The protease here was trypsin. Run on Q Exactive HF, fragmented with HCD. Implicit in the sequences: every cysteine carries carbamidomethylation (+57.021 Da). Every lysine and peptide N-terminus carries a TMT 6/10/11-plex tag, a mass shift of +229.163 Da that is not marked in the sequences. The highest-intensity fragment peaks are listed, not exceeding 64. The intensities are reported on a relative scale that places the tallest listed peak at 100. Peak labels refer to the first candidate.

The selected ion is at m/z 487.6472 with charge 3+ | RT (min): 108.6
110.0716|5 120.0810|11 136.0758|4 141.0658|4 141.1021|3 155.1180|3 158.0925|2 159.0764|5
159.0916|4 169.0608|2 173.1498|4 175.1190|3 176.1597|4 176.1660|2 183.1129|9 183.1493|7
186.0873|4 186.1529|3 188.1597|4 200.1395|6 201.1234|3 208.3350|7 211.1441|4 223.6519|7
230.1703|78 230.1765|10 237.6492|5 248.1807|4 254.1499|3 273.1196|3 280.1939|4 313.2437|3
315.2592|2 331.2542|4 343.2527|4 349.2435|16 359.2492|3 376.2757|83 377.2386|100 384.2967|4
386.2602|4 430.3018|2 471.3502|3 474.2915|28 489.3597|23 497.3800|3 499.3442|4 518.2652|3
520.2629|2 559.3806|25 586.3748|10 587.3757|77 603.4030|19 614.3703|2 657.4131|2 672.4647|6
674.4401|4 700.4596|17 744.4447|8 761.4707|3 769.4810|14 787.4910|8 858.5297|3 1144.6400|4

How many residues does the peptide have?
It has 9 residues.

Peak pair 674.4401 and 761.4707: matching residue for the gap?
The residue mass of serine (S) is 87.0320, which matches the gap of 87.0306.

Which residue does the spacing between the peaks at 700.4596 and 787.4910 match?
The peaks are 87.0314 apart, matching serine (S) with residue mass 87.0320.

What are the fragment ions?
Imm-F: 120.0810
int(SA-H2O): 141.0658
int(AN-CO): 158.0925
int(SA): 159.0764
int(LS-H2O): 183.1129
int(PI-CO): 183.1493
int(AN): 186.0873
int(LS): 201.1234
int(PI): 211.1441
cleaved tag: 230.1703
int(SAN): 273.1196
a1: 349.2435
y1-NH3: 359.2492
y1: 376.2757
b1: 377.2386
y2-H2O: 471.3502
b2: 474.2915
y2: 489.3597
a3: 559.3806
y3-NH3: 586.3748
b3: 587.3757
y3: 603.4030
y4-NH3: 657.4131
a4: 672.4647
y4: 674.4401
b4: 700.4596
y5-NH3: 744.4447
y5: 761.4707
b5-H2O: 769.4810
b5: 787.4910
b6: 858.5297

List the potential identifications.
FPILSANIK
P(correct): 0.99
Not ruled out: none